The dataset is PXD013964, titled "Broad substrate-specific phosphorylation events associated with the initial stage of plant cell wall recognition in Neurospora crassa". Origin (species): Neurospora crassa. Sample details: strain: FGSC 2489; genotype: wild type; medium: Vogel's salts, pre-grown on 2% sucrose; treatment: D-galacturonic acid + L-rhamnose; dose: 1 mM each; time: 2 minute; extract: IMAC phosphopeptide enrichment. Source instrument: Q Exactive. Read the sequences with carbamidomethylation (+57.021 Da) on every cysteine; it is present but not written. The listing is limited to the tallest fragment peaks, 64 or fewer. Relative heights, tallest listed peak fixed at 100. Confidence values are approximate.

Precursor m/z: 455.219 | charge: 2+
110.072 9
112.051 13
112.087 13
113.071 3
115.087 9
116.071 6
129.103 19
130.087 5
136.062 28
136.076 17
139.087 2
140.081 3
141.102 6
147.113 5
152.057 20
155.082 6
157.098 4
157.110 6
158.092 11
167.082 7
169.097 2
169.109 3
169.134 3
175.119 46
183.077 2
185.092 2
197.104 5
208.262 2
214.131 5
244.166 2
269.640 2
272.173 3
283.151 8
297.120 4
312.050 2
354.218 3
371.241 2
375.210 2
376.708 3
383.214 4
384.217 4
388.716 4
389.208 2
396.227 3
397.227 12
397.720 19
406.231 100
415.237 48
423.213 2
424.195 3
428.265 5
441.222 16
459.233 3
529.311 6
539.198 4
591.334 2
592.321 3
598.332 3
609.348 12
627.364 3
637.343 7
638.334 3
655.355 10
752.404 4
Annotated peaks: precursor-H3PO4++ (406.231), y_1+ (175.119), b_5-H3PO4+ (441.222), imm. R-NH3 (112.087), y_1-NH3+ (158.092), y_7-H3PO4+ (655.355), b_3-H3PO4+ (283.151), b_7-H3PO4+ (637.343), internal-GP (155.082), y_1-H2O+ (157.110), y_5+ (529.311), y_4+ (428.265), b_2-NH3+ (197.104), b_2+ (214.131), b_5+ (539.198), y_6-H3PO4+ (598.332), y_3-NH3+ (354.218), b_6-H3PO4++ (269.640), y_3+ (371.241)
Sequences that fit:
1) RGS(+79.97)TGPVR - near certain, 98%
PTMs: phosphorylation on S3
Elemental formula: C33H61N14O14P
Theoretical neutral mass: 908.4229 Da
Intensity explained: 45%
Observed mass: 908.423 Da